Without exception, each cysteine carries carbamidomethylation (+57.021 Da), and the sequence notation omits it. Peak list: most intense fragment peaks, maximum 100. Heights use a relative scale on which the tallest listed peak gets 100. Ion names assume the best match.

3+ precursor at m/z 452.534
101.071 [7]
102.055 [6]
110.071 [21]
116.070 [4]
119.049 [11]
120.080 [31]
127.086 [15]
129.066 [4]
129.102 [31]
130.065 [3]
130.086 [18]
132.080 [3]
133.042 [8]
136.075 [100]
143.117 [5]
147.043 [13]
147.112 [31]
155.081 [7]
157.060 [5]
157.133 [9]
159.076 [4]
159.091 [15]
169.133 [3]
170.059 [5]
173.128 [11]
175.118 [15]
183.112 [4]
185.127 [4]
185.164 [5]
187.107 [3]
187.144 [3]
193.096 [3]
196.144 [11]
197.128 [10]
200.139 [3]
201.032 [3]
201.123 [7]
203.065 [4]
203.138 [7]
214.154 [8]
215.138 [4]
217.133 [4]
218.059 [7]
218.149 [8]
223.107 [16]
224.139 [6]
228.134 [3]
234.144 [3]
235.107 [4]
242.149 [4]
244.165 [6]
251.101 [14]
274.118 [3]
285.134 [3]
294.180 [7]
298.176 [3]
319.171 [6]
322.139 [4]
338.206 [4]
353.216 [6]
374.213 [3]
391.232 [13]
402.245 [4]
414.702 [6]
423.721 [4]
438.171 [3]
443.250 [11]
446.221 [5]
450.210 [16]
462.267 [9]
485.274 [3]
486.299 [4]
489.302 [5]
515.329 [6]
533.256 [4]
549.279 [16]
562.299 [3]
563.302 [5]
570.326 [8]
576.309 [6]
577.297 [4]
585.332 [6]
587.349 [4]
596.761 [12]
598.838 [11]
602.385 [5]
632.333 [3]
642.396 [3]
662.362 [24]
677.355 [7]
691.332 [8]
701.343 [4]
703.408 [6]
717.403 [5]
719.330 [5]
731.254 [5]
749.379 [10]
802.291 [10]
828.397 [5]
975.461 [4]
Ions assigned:
  110.071 H immonium
  120.080 F immonium
  129.102 y1-H2O
  130.086 y1-NH3
  133.042 C(cam) immonium
  136.075 Y immonium
  147.112 y1
  193.096 a2
  294.180 y2
  391.232 y3
  414.702 y7++
  438.171 internal HNDA
  462.267 y4
  577.297 y5
  596.761 y10++
  691.332 y6
  828.397 y7
  975.461 y8
Match: YGCFHNDAPFK
Posterior probability: 99%
Not ruled out: none
Mods: only the fixed ones
Chemical formula: C62H82N16O17S
Intensity explained: 37%
Bonds covered: 9 of 10
Source protein: Pancreatic lipase-related protein 2-like isoform X1 (LOC116291758, A0A6P8HG68)
Position in protein: 40-50
Observed mass: 1354.580 Da
Order taken from the database: G2-C3

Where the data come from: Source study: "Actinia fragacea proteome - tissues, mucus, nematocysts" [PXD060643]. Sample species: Actinia fragacea. Sample details: extract: SDT buffer protein extract, trypsin digest. The proteins had been digested by trypsin. Acquired on Q Exactive HF.